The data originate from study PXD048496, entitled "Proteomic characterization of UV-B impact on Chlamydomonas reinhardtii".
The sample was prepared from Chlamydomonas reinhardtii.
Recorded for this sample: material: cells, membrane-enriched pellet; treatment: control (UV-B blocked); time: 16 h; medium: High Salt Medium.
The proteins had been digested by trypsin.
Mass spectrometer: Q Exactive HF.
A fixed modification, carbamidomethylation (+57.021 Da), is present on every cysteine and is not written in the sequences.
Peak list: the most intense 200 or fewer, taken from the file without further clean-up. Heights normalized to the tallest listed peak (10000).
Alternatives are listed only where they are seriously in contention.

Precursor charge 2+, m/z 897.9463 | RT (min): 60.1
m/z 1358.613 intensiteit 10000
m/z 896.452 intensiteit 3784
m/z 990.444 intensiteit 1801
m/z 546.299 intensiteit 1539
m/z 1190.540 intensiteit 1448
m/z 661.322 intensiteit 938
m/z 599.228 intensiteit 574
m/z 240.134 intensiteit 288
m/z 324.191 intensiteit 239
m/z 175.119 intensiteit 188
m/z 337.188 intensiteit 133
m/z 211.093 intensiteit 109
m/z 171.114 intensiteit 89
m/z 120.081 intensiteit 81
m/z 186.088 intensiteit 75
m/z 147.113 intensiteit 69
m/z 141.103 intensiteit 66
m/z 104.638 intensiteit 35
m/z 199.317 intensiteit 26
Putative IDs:
- (pyro)-QVLLPAAEDDVDGAATAR [0.90]
Chemical formula: C76H123N21O29 | Calculated monoisotopic mass: 1793.8796 Da | Explained intensity: 79% | Bond coverage: 7 of 17 | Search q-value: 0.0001 | From protein: tRNA ligase phosphodiesterase domain-containing protein (CHLRE_07g352800v5, A0A2K3DLH3) | Residues: 834-851
Marked peaks:
mz,ion
1358.61,y14
990.44,y10
546.30,y6
1190.54,y12
661.32,y7
599.23,internal PAAEDD
240.13,internal PAA
324.19,b3
175.12,y1